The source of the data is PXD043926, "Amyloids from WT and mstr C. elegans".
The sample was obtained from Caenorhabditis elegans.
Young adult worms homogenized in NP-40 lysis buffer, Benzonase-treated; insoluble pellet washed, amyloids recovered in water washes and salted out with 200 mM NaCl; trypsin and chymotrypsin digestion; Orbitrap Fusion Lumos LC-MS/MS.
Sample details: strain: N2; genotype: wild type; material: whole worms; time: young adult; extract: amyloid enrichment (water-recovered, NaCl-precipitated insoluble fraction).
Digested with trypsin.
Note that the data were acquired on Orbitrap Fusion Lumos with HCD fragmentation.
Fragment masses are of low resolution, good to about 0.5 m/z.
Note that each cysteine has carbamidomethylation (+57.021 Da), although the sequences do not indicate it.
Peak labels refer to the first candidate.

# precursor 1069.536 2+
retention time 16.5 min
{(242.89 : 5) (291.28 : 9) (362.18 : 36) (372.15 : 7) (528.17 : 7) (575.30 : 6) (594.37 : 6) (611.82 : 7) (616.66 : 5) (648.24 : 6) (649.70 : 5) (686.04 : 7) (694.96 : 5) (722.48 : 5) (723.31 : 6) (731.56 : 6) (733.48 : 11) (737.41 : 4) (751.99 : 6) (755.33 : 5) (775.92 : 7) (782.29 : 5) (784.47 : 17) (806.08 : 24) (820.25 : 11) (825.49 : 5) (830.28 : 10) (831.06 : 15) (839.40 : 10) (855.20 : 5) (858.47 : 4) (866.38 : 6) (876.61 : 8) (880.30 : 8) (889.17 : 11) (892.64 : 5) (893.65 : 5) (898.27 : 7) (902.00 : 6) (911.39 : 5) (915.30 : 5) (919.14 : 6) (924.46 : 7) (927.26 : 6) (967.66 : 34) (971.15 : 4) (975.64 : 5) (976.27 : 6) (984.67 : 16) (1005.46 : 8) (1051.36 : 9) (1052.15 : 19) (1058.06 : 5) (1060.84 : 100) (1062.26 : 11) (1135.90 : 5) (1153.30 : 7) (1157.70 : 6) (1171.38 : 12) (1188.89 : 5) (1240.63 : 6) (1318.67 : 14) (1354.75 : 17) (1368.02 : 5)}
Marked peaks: 291.28 [y3 +SGK]; 362.18 [y4 +A]; 575.30 [y6 +NV]; 733.48 [y8 +GT]; 820.25 [y9 +S]; 967.66 [y10 +F]; 1240.63 [y12 +CL]; 1354.75 [y13 +N]; 806.08 [y15++ +KK]; 984.67 [y18++ +NQD]; 528.17 [b5]; 784.47 [b7 +KK]; 1171.38 [b10 +NCL]; 1318.67 [b11 +F]; 839.40 [b15++]; 889.17 [b16++ +V]; 880.30 [b8-H2O or b16-H2O++]; 1060.84 [prec-H2O++]
Match: AVNQDKKNCLFSGTNVASGK
Match probability: 99%
Modified residues: only the fixed ones
Elemental formula: C89H148N28O31S
Protein match: Calcium-transporting ATPase (sca-1, G5EEK8)
Residues: 201-220
Measured neutral mass: 2137.057 Da
Stretches of unproven order: A1-V2, N3-D5, C9-L10, G13-T14, S18-K20